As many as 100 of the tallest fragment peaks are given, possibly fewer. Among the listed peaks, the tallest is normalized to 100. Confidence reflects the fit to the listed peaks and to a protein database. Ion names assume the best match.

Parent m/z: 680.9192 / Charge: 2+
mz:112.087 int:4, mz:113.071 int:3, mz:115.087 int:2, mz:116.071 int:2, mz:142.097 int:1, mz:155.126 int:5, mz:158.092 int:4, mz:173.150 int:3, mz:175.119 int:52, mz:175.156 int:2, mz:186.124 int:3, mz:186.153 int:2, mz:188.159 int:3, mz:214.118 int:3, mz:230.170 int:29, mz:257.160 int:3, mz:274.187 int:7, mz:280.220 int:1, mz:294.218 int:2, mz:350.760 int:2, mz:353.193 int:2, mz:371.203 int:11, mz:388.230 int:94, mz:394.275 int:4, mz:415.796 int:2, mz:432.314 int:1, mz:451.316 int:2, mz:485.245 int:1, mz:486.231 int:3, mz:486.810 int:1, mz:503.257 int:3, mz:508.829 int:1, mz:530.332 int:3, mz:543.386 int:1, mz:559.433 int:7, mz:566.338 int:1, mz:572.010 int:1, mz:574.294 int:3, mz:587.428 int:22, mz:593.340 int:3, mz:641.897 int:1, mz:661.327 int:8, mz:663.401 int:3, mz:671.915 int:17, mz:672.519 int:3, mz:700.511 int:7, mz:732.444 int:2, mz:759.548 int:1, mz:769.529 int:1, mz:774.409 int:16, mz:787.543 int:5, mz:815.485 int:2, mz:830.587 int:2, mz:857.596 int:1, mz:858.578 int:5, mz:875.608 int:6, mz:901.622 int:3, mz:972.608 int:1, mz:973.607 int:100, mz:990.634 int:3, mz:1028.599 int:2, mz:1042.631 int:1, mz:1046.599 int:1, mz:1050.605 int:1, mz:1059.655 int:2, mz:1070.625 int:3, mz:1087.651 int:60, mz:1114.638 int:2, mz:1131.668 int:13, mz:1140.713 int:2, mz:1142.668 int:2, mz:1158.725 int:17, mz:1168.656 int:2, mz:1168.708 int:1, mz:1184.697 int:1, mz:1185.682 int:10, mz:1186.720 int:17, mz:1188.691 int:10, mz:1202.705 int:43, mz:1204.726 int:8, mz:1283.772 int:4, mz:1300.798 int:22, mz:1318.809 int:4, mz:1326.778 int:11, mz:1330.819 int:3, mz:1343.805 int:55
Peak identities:
* 175.119 = y1 +R
* 274.187 = y2 +V
* 388.230 = y3 +N
* 503.257 = y4 +D
* 574.294 = y5 +A
* 661.327 = y6 +S
* 774.409 = y7 +L
* 587.428 = b1 +[TMT6plex]-K[TMT6plex]
* 700.511 = b2 +L
* 787.543 = b3 +S
* 858.578 = b4 +A
* 973.607 = b5 +D
* 1087.651 = b6 +N
* 1186.720 = b7 +V
* 158.092 = y1-NH3
* 257.160 = y2-NH3
* 371.203 = y3-NH3
* 485.245 = y4-H2O
* 486.231 = y4-NH3
* 769.529 = b3-H2O
* 1070.625 = b6-NH3
* 1168.708 = b7-H2O
* 559.433 = a1
* 672.519 = a2
* 759.548 = a3
* 830.587 = a4
* 1059.655 = a6
* 1158.725 = a7
* 671.915 = p-H2O++
* 186.124 = internal-NV-CO
* 214.118 = internal-NV
* 112.087 = Imm-R-NH3
* 230.170 = intact tag
Leading candidate: [TMT6plex]-K[TMT6plex]LSADNVR (secure, 99%)
Monoisotopic mass: 1359.8240 Da; Error: -0.1 ppm; Explained intensity: 66%; Cleavages seen: 7 of 7; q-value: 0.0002; Neutral mass: 1359.824 Da; Residues whose order the peaks leave open: none

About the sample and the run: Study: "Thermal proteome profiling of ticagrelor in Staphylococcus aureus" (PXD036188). Organism: Staphylococcus aureus. Conditions of this sample: tmt mix: ticagrelor doses and temperatures (2D thermal proteome profiling). Peptides were produced with trypsin as the protease. What were the spectra measured on? Q Exactive.